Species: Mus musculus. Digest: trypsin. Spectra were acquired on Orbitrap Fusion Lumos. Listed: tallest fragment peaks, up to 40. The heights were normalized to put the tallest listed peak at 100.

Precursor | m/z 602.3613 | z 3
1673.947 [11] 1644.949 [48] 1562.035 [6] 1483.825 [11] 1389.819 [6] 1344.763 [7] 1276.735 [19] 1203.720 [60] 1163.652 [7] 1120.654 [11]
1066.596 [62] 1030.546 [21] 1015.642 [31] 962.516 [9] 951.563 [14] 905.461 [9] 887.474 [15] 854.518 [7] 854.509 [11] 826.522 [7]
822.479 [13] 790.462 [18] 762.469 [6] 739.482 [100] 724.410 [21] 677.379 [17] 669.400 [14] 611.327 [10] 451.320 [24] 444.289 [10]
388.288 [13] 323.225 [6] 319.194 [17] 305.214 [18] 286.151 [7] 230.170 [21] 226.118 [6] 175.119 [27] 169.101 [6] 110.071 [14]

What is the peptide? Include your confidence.
[+304.2071]-RPQPAPDPLLLQR (very strong, 99%)

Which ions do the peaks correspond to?
175.119 -> y1, 286.151 -> y2-NH3, 305.214 -> tag ion, 669.400 -> b3-NH3, 739.482 -> y6, 826.522 -> a5, 854.509 -> y7, 854.518 -> b5, 951.563 -> b6, 1066.596 -> b7, 1163.652 -> b8, 1276.735 -> b9, 1344.763 -> y12, 1389.819 -> b10

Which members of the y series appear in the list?
y1, y6, y7 and y12.

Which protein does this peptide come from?
Fermitin family homolog 3 (Fermt3, Q8K1B8), residues 200 to 212.

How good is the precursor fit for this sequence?
With a calculated m/z of 602.3621, the error comes to -1.3 ppm.

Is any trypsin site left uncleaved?
No missed sites.